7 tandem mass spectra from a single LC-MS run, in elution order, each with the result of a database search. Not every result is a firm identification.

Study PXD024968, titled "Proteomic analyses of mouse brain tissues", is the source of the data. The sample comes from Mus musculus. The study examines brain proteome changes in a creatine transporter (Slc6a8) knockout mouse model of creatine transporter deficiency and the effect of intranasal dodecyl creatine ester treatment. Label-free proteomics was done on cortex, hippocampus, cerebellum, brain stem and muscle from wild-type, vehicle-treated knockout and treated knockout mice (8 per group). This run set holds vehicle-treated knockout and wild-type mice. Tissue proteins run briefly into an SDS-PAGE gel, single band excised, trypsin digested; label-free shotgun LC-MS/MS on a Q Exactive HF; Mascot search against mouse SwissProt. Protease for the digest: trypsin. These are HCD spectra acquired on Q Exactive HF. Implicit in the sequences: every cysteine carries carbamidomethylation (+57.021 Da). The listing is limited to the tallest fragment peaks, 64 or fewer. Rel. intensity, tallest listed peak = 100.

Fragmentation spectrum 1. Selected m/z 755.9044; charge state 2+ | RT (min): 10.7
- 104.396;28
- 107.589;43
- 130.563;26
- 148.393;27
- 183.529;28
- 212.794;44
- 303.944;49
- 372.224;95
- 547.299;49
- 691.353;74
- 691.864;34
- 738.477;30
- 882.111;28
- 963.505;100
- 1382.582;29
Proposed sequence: KPPSHPPPHYPGAK at M+1, tentative, 60%
Fragment annotation: 372.224 = y_4; 963.505 = y_9; 691.353 = y_13++; 547.299 = b_5

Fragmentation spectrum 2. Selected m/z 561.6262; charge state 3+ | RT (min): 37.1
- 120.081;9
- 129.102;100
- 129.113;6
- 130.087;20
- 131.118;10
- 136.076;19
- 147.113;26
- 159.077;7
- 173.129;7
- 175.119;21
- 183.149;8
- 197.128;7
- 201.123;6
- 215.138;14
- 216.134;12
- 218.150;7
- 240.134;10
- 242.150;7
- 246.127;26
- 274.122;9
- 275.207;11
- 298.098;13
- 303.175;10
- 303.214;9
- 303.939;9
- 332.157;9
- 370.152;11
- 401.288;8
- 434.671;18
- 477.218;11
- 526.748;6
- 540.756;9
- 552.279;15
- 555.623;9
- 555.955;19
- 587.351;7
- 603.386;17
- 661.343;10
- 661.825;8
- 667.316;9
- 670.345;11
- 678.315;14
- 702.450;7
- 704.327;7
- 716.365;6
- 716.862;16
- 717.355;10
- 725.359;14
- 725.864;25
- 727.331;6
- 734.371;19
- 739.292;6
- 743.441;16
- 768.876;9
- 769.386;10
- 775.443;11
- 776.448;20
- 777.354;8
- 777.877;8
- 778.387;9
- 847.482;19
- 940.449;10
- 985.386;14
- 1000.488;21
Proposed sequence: SKQLEDELVSLQKK, carrying a calcium ion in place of two protons (+37.947 Da) at an undetermined site, fairly confident, 90%
Protein match: Tropomyosin alpha-1 chain (Tpm1, P58771)
Fragment annotation: 147.113 = y_1; 275.207 = y_2; 603.386 = y_5; 702.450 = y_6; 670.345 = y_11++; 734.371 = y_12++; 216.134 = b_2; 739.292 = b_6; 370.152 = b_6++; 434.671 = b_7++; 768.876 = b_13++; 129.102 = y_1-H2O; 130.087 = y_1-NH3; 661.343 = y_11-H2O++; 661.825 = y_11-NH3++; 725.359 = y_12-H2O++; 725.864 = y_12-NH3++; 555.623 = parent-H2O+++; 555.955 = parent-NH3+++

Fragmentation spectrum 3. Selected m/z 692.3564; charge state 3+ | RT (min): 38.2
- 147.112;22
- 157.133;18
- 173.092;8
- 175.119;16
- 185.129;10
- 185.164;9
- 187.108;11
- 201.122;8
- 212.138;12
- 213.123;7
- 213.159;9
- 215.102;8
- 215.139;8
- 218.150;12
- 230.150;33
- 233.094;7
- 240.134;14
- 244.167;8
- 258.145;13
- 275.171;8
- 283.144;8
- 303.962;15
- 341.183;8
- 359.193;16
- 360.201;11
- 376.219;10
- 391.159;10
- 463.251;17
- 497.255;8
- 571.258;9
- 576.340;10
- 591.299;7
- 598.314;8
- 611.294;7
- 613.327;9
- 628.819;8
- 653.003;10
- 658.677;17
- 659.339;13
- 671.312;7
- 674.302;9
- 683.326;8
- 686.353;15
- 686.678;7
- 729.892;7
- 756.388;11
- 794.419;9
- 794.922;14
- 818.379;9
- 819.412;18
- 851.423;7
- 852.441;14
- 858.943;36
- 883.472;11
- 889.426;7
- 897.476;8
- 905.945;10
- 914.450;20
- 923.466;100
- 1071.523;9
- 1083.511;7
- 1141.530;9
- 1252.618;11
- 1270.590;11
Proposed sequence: TKEEEQ[Deamidated]QRLINELSTQK, tentative, 50% / TKEEEQQ[Deamidated]RLINELSTQK, tentative, 45%
Same sequence; the site is what is uncertain.
Protein match: Myosin-4 (Myh4, Q5SX39)
Fragment annotation (best match): 147.112 = y_1; 275.171 = y_2; 376.219 = y_3; 463.251 = y_4; 576.340 = y_5; 819.412 = y_7; 729.892 = y_12++; 794.419 = y_13++; 858.943 = y_14++; 923.466 = y_15++; 658.677 = y_16+++; 230.150 = b_2; 359.193 = b_3; 628.819 = b_10++; 258.145 = y_2-NH3; 914.450 = y_15-H2O++; 212.138 = b_2-H2O; 213.123 = b_2-NH3; 341.183 = b_3-H2O; 686.353 = parent-H2O+++; 686.678 = parent-NH3+++; 201.122 = internal LS; 794.922 = y_13++ isotope

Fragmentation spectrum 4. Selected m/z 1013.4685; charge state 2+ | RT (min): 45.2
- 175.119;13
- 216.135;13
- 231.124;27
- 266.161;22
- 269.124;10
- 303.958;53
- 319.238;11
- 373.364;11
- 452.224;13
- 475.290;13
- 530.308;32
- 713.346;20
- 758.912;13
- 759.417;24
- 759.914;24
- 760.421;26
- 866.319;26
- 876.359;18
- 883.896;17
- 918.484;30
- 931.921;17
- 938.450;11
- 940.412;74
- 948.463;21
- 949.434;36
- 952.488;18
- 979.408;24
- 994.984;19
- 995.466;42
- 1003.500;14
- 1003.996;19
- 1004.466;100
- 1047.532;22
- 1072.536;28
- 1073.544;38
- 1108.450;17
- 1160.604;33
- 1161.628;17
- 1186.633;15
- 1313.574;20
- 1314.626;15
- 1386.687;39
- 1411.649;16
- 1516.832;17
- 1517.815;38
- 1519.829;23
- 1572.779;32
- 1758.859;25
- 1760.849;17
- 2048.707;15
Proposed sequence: LEQQVDDLEGSLEQEKK plus a calcium ion in place of two protons (+37.947 Da), site not determined, tentative, 40%
Fragment annotation: 918.484 = y_8; 1047.532 = y_9; 1160.604 = y_10; 1313.574 = y_11; 713.346 = b_6; 866.319 = b_7; 979.408 = b_8; 1108.450 = b_9; 940.412 = b_16++; 883.896 = y_15-NH3++; 1004.466 = parent-H2O++

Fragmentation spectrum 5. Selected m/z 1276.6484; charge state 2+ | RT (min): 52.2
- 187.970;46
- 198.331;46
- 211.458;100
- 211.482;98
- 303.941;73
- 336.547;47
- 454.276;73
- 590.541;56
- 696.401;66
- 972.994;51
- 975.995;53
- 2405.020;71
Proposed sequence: FIFKESHDSTSNVYTVELHIGK at M+1, tentative, 60%
Fragment annotation: 454.276 = y_4; 696.401 = y_6

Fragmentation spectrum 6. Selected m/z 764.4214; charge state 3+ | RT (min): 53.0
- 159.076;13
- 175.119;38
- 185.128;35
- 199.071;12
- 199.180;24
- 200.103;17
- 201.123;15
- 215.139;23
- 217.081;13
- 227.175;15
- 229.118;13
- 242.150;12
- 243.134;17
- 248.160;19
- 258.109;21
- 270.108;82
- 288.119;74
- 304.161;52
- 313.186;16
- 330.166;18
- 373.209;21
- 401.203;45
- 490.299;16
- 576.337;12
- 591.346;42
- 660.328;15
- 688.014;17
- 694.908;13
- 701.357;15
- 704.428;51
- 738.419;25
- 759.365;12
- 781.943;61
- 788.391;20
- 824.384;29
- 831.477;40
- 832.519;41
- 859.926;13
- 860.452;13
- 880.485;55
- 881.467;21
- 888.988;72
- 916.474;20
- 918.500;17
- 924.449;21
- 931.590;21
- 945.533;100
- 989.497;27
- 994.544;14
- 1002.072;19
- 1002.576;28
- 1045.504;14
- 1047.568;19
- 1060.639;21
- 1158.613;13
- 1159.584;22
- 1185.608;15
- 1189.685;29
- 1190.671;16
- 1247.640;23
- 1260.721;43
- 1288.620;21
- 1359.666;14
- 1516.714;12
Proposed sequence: ASEIIDVSSKAEEVKITTITR at M+1, confident, 99%
Molecular formula: C98H172N26O36
Cleavages seen: 17 of 20
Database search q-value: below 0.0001
Protein match: Titin (Ttn, A2ASS6)
Fragment annotation: 175.119 = y_1; 490.299 = y_4; 591.346 = y_5; 704.428 = y_6; 832.519 = y_7; 931.590 = y_8; 1060.639 = y_9; 1189.685 = y_10; 1260.721 = y_11; 694.908 = y_12++; 738.419 = y_13++; 781.943 = y_14++; 831.477 = y_15++; 888.988 = y_16++; 945.533 = y_17++; 1002.072 = y_18++; 159.076 = b_2; 288.119 = b_3; 401.203 = b_4; 1359.666 = b_13; 880.485 = y_16-NH3++; 270.108 = b_3-H2O; 373.209 = a_4; 199.071 = internal SE-H2O; 199.180 = internal II-CO; 201.123 = internal ID-CO; 215.139 = internal IT; 217.081 = internal SE; 227.175 = internal II; 229.118 = internal ID; 243.134 = internal EI; 330.166 = internal SEI; 1002.576 = y_18++ isotope

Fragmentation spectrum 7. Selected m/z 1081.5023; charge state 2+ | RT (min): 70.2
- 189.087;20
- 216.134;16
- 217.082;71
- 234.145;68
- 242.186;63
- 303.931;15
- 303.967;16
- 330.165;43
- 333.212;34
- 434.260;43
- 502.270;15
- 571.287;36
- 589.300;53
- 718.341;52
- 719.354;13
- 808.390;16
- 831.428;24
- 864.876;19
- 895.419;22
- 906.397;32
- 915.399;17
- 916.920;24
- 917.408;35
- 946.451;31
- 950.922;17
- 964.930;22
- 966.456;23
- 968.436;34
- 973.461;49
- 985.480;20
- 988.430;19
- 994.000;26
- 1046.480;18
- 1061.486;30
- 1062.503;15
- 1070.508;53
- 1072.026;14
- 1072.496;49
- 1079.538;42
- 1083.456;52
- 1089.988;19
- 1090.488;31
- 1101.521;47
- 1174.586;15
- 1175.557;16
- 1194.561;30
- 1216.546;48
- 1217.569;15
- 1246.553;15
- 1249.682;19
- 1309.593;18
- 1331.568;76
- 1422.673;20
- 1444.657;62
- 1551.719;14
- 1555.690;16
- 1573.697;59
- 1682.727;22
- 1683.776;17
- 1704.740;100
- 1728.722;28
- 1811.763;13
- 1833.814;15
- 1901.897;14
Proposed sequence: SELKMEIDDLASNMETVSK + a sodium ion in place of a proton (+21.982 Da) (site open), fairly confident, 90%
Protein match: Myosin-4 (Myh4, Q5SX39)
Fragment annotation: 234.145 = y_2; 333.212 = y_3; 434.260 = y_4; 808.390 = y_7; 895.419 = y_8; 966.456 = y_9; 1079.538 = y_10; 1216.546 = y_11; 1331.568 = y_12; 1444.657 = y_13; 1573.697 = y_14; 1704.740 = y_15; 916.920 = y_16++; 973.461 = y_17++; 217.082 = b_2; 330.165 = b_3; 589.300 = b_5; 718.341 = b_6; 831.428 = b_7; 946.451 = b_8; 1083.456 = b_9; 1728.722 = b_15; 864.876 = b_15++; 915.399 = b_16++; 964.930 = b_17++; 216.134 = y_2-H2O; 1062.503 = y_10-NH3; 1555.690 = y_14-H2O; 571.287 = b_5-H2O; 1811.763 = b_16-H2O; 906.397 = b_16-H2O++; 189.087 = a_2; 1072.496 = parent-H2O++; 242.186 = internal LK; 502.270 = internal ELKM